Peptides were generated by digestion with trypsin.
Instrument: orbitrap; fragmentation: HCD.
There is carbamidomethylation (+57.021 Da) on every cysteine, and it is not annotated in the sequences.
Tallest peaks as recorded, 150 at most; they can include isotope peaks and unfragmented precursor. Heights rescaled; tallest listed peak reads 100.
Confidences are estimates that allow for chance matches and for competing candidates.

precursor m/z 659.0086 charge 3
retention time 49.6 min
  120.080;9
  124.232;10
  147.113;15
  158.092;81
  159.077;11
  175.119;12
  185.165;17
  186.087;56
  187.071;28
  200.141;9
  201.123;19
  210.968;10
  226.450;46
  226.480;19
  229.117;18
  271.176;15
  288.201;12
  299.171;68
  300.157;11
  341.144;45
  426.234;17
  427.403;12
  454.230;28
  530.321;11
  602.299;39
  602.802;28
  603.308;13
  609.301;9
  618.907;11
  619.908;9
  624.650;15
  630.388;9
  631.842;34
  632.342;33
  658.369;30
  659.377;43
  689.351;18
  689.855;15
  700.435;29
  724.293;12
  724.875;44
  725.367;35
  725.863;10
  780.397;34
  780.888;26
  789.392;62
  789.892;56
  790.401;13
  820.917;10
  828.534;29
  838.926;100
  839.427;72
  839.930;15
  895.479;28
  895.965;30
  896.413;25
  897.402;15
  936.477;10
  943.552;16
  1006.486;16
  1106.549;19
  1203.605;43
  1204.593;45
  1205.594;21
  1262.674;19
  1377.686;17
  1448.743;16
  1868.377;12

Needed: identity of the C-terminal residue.
Arginine (R)

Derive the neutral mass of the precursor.
By the relation M = (m/z − 1.00728) × 3, M is 1974.004 Da.

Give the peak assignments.
120.080 Imm-F
158.092 a2
159.077 internal AD-CO
175.119 y1
186.087 b2
187.071 internal AD
200.141 internal KA
201.123 internal VE-CO
229.117 internal VE
271.176 a3
288.201 y2
299.171 b3
300.157 internal VEA
530.321 y4
631.842 y11++
632.342 y11++ isotope
689.351 y12++
689.855 y12++ isotope
700.435 y6
724.875 y13++
780.397 y14-H2O++
780.888 y14-NH3++
789.392 y14++
789.892 y14++ isotope
790.401 y14++ 2nd isotope
828.534 y7
838.926 y15++
839.427 y15++ isotope
839.930 y15++ 2nd isotope
895.479 y16++
943.552 y8
1262.674 y11
1377.686 y12
1448.743 y13

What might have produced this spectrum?
NALVEADGDFDKAVELLR
How sure: 99%

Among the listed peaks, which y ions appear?
y1, y2, y4, y6, y7, y8, y11, y12, y13, y14, y15 and y16.

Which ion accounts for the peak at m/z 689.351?
Ion: y12++. m/z: 689.351. Corresponds to the last 12 residues (DGDFDKAVELLR), charge 2+.